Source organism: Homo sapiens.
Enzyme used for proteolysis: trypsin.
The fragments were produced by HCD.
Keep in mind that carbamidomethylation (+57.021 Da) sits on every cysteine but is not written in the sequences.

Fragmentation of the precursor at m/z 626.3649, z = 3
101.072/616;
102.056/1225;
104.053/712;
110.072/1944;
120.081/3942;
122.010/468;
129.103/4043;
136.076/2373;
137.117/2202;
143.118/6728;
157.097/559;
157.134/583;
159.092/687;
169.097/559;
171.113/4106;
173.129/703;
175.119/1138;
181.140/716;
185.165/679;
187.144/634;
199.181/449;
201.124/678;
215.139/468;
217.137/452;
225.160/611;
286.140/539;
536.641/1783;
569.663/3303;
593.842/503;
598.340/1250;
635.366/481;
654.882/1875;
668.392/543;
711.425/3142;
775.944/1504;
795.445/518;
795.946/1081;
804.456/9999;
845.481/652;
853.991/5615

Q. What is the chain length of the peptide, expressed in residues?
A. 16 residues in total.

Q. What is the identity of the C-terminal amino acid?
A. R = arginine.

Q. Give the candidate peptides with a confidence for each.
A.
1. GLVGEIIKRFEQKGFR (99%)

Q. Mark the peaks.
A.
| m/z | ion |
|---|---|
| 175.119 | y1 |
| 635.366 | y5 |
| 598.340 | y9(2+) |
| 654.882 | y10(2+) |
| 711.425 | y11(2+) |
| 775.944 | y12(2+) |
| 804.456 | y13(2+) |
| 536.641 | y13(3+) |
| 853.991 | y14(2+) |
| 569.663 | y14(3+) |
| 171.113 | b2 |
| 795.445 | y13-H2O(2+) |
| 795.946 | y13-NH3(2+) |
| 845.481 | y14-NH3(2+) |
| 143.118 | a2 |
| 129.103 | internal VG-CO |
| 157.097 | internal VG |
| 286.140 | internal VGE |
| 101.072 | imm(Q) |
| 102.056 | imm(E) |
| 120.081 | imm(F) |